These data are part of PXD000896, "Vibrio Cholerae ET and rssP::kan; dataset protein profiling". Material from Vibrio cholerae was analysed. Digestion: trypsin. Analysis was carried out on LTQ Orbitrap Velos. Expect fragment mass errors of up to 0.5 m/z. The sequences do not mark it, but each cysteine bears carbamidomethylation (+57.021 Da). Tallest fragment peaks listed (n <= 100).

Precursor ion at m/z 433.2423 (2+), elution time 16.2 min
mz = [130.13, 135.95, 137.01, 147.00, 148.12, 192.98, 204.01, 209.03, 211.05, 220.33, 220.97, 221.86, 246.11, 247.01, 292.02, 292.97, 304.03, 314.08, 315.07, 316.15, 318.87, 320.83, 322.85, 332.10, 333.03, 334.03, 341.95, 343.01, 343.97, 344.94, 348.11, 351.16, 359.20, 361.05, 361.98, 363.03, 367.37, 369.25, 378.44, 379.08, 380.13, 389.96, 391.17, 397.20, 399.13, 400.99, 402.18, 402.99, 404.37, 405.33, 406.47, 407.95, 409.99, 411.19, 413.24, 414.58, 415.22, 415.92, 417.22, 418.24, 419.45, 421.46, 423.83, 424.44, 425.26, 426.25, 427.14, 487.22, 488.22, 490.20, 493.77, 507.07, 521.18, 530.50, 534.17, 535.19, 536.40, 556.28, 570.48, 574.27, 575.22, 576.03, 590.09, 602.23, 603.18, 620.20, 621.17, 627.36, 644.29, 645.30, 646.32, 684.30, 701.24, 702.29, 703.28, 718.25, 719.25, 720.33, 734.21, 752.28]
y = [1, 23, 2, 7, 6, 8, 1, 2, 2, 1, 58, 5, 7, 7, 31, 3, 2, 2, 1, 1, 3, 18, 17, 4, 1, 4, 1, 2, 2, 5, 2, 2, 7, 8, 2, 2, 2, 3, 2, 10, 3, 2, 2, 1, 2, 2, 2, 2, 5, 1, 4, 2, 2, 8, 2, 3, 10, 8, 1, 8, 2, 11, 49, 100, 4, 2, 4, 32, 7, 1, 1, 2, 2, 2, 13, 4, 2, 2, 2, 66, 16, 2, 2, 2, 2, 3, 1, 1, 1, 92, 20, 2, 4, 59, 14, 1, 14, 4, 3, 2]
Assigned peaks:
m/z 424.44: prec-H2O 2+
m/z 645.30: y7
m/z 574.27: y6
m/z 702.29: y8
m/z 220.97: b2
m/z 487.22: y5
m/z 292.02: b3
m/z 646.32: y7 iso1
m/z 575.22: y6 iso1
m/z 703.28: y8 iso1
m/z 719.25: b8
m/z 379.08: b4
m/z 361.05: b4-H2O
m/z 192.98: a2
m/z 359.20: y3
m/z 488.22: y5 iso1
m/z 147.00: y1
m/z 246.11: y2
m/z 701.24: b8-H2O
m/z 720.33: b8 iso1
m/z 620.20: b7
m/z 380.13: b4 iso1
m/z 556.28: y6-H2O
m/z 602.23: b7-H2O
m/z 684.30: y8-H2O
m/z 361.98: b4-H2O iso1
m/z 621.17: b7 iso1
Sequence: YGASGALVK
Confidence: 99%
Mods: none
Formula: C39H64N10O12
Theoretical neutral mass: 864.4705 Da
Explained intensity: 65%
Bond coverage: 7 of 8
Residues the ladder does not order: G5-A6